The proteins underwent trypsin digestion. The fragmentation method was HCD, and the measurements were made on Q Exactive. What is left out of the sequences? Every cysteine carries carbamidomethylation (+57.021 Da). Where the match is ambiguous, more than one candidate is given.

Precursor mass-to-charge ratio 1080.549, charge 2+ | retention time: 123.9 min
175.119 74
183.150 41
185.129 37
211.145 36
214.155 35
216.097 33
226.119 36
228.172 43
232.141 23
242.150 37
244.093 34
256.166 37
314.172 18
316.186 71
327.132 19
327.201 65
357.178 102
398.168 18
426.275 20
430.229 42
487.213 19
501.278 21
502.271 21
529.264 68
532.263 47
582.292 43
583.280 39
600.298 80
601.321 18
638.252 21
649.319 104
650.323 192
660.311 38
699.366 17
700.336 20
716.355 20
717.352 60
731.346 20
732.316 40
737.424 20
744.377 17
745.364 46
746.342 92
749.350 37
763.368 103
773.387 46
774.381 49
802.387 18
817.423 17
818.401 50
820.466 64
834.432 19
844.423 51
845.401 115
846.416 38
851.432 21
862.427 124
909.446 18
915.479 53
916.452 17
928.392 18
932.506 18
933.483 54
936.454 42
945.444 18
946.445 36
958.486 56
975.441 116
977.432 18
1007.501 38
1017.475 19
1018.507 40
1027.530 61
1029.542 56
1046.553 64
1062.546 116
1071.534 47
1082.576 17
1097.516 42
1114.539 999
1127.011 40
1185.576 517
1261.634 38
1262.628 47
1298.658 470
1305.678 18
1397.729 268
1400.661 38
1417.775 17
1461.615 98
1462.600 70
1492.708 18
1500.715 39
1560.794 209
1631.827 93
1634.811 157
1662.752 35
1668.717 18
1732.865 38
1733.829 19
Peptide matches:
- AIENTAYVLAPAQTGQHYGR	high
Monoisotopic mass: 2159.0760 Da
Bond coverage: 16 of 19
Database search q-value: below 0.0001
Neutral mass: 2159.083 Da
Order not shown by the fragments: A1-I2, G15-Q16, H17-Y18
Labelled peaks: y10 at 1114.539, y11 at 1185.576, y12 at 1298.658, y13 at 1397.729, y14 at 1560.794, b8 at 862.427, b8-NH3 at 845.401, b7 at 763.368, int(IEN) at 357.178, y15 at 1631.827, b7-NH3 at 746.342, b6 at 600.298, y1 at 175.119, b5 at 529.264, b10 at 1046.553, y6 at 717.352, b9-NH3 at 958.486, b8-H2O at 844.423, y7 at 818.401, precursor-H2O^2 at 1071.534, y4 at 532.263, b6-H2O at 582.292, y10-NH3 at 1097.516, b6-NH3 at 583.280, y16 at 1732.865, b2 at 185.129, y8 at 946.445, int(EN) at 244.093, int(NT) at 216.097, y2 at 232.141, a8 at 834.432, y9 at 1017.475, b3 at 314.172, y13^2 at 699.366